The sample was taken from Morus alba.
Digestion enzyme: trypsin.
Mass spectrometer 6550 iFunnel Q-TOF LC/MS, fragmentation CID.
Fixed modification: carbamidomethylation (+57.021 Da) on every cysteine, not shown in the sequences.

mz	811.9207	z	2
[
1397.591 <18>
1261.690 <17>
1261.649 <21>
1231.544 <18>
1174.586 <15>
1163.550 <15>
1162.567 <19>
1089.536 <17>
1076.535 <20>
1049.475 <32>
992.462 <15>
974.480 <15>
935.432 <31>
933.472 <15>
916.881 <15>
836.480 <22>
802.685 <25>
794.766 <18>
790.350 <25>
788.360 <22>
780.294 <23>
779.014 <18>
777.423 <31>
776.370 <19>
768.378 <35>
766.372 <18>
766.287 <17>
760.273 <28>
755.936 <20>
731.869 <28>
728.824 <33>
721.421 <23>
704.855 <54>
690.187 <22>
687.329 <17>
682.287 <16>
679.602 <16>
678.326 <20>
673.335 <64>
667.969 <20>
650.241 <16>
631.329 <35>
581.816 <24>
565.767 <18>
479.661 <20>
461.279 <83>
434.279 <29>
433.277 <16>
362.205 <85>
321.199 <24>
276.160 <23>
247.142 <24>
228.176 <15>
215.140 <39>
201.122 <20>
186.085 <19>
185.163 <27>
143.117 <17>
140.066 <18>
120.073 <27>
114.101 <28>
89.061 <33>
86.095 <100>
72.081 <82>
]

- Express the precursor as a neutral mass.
  1621.827 Da, i.e. (m/z − 1.00728) × 2.

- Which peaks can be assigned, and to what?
  673.34 is y5 | 788.36 is y6 | 935.43 is y7 | 1049.48 is y8 | 1162.57 is y9 | 1261.65 is y10 | 631.33 is y10(2+) | 704.86 is y11(2+) | 215.14 is b2 | 362.21 is b3 | 461.28 is b4 | 933.47 is b8-NH3 | 72.08 is imm. V | 86.10 is imm. L/I

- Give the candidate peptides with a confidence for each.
  TLFVINFDPYHTR
Conf.: 99%
Not ruled out: none

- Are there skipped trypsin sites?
  None were missed.

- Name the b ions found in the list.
  b2, b3 and b4.